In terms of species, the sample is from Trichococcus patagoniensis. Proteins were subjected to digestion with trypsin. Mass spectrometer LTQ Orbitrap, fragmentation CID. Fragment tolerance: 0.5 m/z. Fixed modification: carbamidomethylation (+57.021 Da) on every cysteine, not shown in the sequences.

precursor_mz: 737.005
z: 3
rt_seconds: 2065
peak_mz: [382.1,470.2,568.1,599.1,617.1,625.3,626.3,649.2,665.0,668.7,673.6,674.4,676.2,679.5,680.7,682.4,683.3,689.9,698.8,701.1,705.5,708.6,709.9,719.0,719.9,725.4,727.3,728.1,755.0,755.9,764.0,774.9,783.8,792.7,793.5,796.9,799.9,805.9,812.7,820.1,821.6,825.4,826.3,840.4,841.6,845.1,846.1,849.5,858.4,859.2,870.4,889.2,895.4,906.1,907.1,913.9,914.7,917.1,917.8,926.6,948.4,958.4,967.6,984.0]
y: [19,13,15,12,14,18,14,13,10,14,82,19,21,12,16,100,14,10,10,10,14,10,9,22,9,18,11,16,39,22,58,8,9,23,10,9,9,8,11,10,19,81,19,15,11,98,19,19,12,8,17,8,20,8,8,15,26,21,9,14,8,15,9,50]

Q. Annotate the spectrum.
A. 382.1 is y3, 470.2 is b4, 568.1 is y5, 625.3 is y6, 682.4 is y7, 683.3 is y7 isotope, 728.1 is b6, 764.0 is b12 2+, 805.9 is y14 2+, 821.6 is b14 2+, 845.1 is y8, 846.1 is y8 isotope, 870.4 is y15 2+, 914.7 is b16 2+, 958.4 is y9, 984.0 is y17 2+

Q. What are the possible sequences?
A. NQNLEEKFM(ox)TLYGGGEPHE
Chance of being right: 99%